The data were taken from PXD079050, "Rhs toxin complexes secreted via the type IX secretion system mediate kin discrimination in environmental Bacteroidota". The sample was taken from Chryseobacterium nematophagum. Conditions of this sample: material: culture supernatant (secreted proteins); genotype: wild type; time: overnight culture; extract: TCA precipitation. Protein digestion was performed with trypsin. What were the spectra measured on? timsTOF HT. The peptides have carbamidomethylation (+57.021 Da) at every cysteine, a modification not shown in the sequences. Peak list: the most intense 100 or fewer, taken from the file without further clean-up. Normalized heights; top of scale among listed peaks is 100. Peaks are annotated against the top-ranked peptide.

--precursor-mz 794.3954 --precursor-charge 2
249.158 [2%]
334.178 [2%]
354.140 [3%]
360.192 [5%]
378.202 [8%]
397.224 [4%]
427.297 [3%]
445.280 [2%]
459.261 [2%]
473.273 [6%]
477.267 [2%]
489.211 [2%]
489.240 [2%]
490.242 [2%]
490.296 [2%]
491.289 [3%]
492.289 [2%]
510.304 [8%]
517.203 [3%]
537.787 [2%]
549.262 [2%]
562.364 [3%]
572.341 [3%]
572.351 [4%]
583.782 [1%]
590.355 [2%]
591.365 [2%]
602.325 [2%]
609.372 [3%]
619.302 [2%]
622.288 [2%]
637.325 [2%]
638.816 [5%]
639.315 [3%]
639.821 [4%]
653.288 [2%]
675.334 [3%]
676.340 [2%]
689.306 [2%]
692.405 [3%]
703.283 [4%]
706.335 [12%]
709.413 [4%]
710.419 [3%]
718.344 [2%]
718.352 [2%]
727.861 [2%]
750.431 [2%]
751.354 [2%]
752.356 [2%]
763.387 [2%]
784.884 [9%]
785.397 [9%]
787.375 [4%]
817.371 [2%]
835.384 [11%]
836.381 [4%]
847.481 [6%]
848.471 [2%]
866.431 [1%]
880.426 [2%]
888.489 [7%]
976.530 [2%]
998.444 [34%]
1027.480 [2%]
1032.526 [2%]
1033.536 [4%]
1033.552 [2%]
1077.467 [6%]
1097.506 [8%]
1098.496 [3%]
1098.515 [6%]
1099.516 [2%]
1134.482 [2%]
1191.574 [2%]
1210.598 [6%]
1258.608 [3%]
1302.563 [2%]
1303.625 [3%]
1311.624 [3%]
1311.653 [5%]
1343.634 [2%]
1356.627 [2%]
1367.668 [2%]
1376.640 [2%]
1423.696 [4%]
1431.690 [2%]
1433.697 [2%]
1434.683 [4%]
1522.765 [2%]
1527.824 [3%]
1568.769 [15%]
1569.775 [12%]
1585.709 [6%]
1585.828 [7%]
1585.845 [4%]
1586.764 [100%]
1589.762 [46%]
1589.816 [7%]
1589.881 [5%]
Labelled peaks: 619.302 = y6; 706.335 = y7 +S; 835.384 = y8 +E; 998.444 = y9 +Y; 1097.506 = y10 +V; 549.262 = y10 2+; 1210.598 = y11 +L; 1311.653 = y12 +T; 378.202 = b3 +LYT; 491.289 = b4 +L; 590.355 = b5 +V; 689.306 = y7-NH3; 817.371 = y8-H2O; 360.192 = b3-H2O; 473.273 = b4-H2O; 572.341 = b5-H2O; 1423.696 = b13-H2O; 249.158 = a2; 562.364 = a5; 785.397 = prec-H2O 2+; 492.289 = b4 iso1; 836.381 = y8 iso1; 1098.515 = y10 iso1; 1099.516 = y10 iso2
Top candidate: LYTLVYESNESAAK [secure]
Modified residues: none; Elemental formula: C71H110N16O25; Calculated mass: 1586.7828 Da; Bond coverage: 7 of 13; Precursor neutral mass: 1586.776 Da